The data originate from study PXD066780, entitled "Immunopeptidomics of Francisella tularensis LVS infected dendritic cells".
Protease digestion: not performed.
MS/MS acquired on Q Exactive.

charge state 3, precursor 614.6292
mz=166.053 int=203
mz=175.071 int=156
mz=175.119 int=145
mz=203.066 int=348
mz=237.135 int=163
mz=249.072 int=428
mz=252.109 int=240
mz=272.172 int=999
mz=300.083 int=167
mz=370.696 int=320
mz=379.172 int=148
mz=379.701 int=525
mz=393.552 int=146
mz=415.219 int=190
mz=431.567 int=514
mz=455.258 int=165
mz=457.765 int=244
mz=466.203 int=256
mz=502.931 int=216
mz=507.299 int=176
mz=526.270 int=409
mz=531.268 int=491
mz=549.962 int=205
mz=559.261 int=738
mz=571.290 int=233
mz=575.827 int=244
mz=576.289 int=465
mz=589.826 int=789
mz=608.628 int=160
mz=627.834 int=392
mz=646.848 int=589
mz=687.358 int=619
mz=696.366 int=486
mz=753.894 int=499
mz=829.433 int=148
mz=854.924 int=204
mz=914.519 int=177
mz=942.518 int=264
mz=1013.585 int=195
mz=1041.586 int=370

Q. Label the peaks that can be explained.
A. 249.072 y2+, 559.261 b5+, 687.358 b6+, 379.701 b7++, 829.433 b8+, 415.219 b8++, 942.518 b9+, 1041.586 b10+, 589.826 b11++, 646.848 b12++, 753.894 b14++, 854.924 b16++, 379.172 b4-NH3+, 370.696 b7-H2O++, 531.268 a5+, 914.519 a9+, 1013.585 a10+, 608.628 precursor-H2O+++, 175.071 int(DS-CO), 203.066 int(DS), 237.135 int(VH), 252.109 int(HN), 466.203 int(HNVD)

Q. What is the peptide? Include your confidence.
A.
* (-17.03)-QRAGYKAAIVHNVDSDD (99%)

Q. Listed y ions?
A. y2.

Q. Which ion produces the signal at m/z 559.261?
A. Peak m/z 559.261 -> b5+: the first 5 residues (QRAGY), charge 1+.

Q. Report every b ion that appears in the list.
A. b5, b6, b7, b8, b9, b10, b11, b12, b14 and b16.

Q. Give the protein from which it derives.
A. E3 ubiquitin-protein ligase RNF13 (Rnf13, O54965, Mus musculus), residues 112 to 128.